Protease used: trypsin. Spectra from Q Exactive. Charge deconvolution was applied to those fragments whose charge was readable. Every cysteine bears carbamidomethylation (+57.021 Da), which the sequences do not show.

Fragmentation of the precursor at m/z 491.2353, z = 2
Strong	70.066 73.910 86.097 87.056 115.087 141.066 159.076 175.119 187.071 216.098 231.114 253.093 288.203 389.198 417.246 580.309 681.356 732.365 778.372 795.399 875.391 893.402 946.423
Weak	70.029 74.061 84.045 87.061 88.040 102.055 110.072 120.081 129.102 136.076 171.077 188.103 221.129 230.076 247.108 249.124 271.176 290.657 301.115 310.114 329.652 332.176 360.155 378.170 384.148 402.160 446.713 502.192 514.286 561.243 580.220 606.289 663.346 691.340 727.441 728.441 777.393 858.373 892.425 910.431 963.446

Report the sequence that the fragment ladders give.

Neutral precursor mass: 980.456 Da, from m/z 491.2353 at charge 2+.

Reading from the C-terminal end, the y series starts at water plus a proton (19.018):
y1 175.119: +156.101 = R
y2 288.203: +113.084 = L/I
y3 417.246: +129.043 = E
y4 580.309: +163.063 = Y
y5 681.356: +101.047 = T
y6 795.399: +114.043 = N
y7 910.431: +115.032 = D
Mass difference, last y ion to MH+: 71.03 = A

b ladder, read from the N-terminal end, beginning with a proton (1.007):
b? 187.071: +186.064 = a gap, perhaps W, or A + D, or E + G
b? 301.115: +114.044 = N
b? 402.160: +101.045 = T

We match the spectrum to ADNTYELR, calculated mass 980.456 Da. The mass differences alone cannot distinguish L from I.

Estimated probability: 99%
Annotation: 74.061: imm. T, 84.045: imm. E-18, 86.097: imm. L/I, 87.056: imm. N, 88.040: imm. D, 102.055: imm. E, 136.076: imm. Y, 159.076: a_2, 175.119: y_1, 187.071: b_2, 188.103: int. NT-28, 216.098: int. NT, 230.076: int. DN, 271.176: y_2-17, 288.203: y_2, 290.657: y_4(2+), 301.115: b_3, 332.176: y_5-18(2+), 384.148: b_4-18, 389.198: y_6-18(2+), 402.160: b_4, 417.246: y_3, 446.713: y_7-18(2+), 580.309: y_4, 663.346: y_5-18, 681.356: y_5, 777.393: y_6-18, 778.372: y_6-17, 795.399: y_6, 893.402: y_7-17, 910.431: y_7